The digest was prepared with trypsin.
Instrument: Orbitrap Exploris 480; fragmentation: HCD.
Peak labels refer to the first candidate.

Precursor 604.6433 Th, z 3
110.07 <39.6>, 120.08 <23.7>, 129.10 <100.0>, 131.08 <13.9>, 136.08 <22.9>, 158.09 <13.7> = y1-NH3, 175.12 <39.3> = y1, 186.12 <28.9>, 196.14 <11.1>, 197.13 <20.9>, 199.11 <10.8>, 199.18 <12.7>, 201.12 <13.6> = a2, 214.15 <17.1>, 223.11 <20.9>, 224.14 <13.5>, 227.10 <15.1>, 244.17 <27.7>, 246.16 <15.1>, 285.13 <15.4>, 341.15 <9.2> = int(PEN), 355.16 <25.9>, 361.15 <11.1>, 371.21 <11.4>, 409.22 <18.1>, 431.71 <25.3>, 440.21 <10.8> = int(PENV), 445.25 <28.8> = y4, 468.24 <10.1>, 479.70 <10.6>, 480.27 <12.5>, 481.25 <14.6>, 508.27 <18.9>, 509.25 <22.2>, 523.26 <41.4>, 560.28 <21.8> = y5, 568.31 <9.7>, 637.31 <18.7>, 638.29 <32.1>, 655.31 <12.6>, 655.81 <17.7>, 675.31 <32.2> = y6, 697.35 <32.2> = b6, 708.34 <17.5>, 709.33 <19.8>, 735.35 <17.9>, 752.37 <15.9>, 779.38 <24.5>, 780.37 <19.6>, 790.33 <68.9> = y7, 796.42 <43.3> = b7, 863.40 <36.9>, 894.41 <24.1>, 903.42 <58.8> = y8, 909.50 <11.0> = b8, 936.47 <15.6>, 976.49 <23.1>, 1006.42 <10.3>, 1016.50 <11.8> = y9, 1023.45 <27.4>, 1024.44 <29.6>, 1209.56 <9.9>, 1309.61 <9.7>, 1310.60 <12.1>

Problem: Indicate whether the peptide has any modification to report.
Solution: None to report.

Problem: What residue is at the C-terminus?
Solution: Arginine (R)

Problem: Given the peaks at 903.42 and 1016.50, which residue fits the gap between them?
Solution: Gap: 113.08 | Match: leucine or isoleucine (L/I) | Residue mass: 113.08

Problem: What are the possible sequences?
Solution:
1) DLKPENVLLDDDGNVR (0.98)
Looks chimeric with: QLFHPEQLITGKEDAANNYAR (4+, m/z 604.56): 246.16: y2, 409.22: y3, 523.26: y4, 637.31: y5, 708.34: y6, 752.37: b6, 779.38: y7, 894.41: y8, 1023.45: y9, 1309.61: y12